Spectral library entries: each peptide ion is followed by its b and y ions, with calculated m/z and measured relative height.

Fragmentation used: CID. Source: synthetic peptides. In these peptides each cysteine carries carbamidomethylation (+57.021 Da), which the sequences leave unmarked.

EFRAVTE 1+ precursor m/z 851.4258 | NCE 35
433.219 6 b3
504.257 3 b4
575.315 8 y5
603.325 5 b5
704.373 10 b6
722.383 100 y6

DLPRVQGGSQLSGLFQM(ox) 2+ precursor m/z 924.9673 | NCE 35
294.112 7 y2
326.171 4 b3
412.225 3 b8++
441.180 19 y3
455.741 4 b9++
482.272 9 b4
519.770 3 b10++
554.264 6 y4
576.312 7 b11++
581.341 17 b5
611.286 19 y5
619.828 9 b12++
648.339 6 b13++
698.318 28 y6
704.881 13 b14++
709.399 41 b6
762.385 6 y14++
766.421 16 b7
778.415 25 b15++
810.912 100 y15++
811.402 68 y7
823.442 25 b8
842.444 80 b16++
867.454 59 y16++
910.474 22 b9
939.460 6 y8
1026.492 10 y9
1038.533 19 b10
1083.514 17 y10
1140.535 26 y11
1151.617 54 b11
1238.649 33 b12
1268.594 12 y12
1295.670 9 b13
1367.662 6 y13
1408.754 42 b14
1555.823 23 b15
1683.881 1 b16

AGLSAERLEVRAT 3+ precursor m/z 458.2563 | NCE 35
242.150 8 b3
329.182 6 b4
343.185 2 b7++
399.727 4 b8++
400.219 6 b5
422.754 5 y7++
446.272 25 y4
464.248 1 b9++
487.275 23 y8++
522.793 31 y9++
566.309 100 y10++
575.315 4 y5
591.833 2 b11++
622.852 35 y11++
627.352 3 b12++
651.362 25 y12++
688.399 2 y6

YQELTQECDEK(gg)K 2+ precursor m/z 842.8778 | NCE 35
292.129 26 b2
389.251 19 y2
421.172 29 b3
518.293 21 y3
534.256 15 b4
576.253 7 y8++
633.320 18 y4
635.304 10 b5
697.317 27 y10++
761.346 7 y11++
763.362 10 b6
769.825 4 b11++
793.351 44 y5
892.405 9 b7
922.393 55 y6
1050.452 38 y7
1052.435 3 b8
1151.500 100 y8
1167.462 18 b9
1264.584 42 y9
1296.505 8 b10
1393.626 45 y10
1521.685 1 y11
1538.643 14 b11

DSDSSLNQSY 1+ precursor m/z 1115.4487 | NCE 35
397.172 3 y3
405.125 2 b4
492.157 3 b5
511.215 27 y4
605.241 13 b6
624.299 11 y5
711.331 11 y6
719.284 29 b7
798.363 11 y7
847.343 100 b8
913.390 10 y8
934.375 99 b9
1000.422 2 y9